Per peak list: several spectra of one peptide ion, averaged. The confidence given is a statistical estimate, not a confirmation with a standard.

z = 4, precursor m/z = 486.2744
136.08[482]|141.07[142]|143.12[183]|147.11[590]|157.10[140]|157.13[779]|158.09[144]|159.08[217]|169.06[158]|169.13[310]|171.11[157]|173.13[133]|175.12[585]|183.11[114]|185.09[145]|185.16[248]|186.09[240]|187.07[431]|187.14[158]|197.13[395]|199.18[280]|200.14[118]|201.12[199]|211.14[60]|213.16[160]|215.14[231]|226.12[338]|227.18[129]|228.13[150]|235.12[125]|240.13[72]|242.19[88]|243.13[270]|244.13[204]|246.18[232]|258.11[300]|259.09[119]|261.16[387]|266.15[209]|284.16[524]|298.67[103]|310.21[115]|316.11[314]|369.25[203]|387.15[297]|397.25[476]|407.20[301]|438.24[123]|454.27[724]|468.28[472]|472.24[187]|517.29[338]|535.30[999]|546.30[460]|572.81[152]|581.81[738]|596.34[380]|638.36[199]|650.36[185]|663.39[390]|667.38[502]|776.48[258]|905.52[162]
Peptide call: SPVIAQALAGEEIKPGPHK
Confidence in the match: 0.99
Also possible: none
Elemental formula: C87H144N24O26; Intensity explained: 45%; Species: Escherichia coli; Stretches of unproven order: S1-P2, G10-E11, G16-H18
Assignments: 147.11 -> y(1), 438.24 -> y(4), 535.30 -> y(5), 663.39 -> y(6), 776.48 -> y(7), 905.52 -> y(8), 546.30 -> y(10)^2, 581.81 -> y(11)^2, 638.36 -> y(12)^2, 185.09 -> b(2), 284.16 -> b(3), 397.25 -> b(4), 468.28 -> b(5), 596.34 -> b(6), 667.38 -> b(7), 572.81 -> y(11)-H2O^2, 266.15 -> b(3)-H2O, 157.10 -> a(2), 369.25 -> a(4), 258.11 -> internal-AGE, 310.21 -> internal-PVI, 316.11 -> internal-GEE, 387.15 -> internal-AGEE

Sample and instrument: Taxonomy: Escherichia coli. Fragmentation by HCD.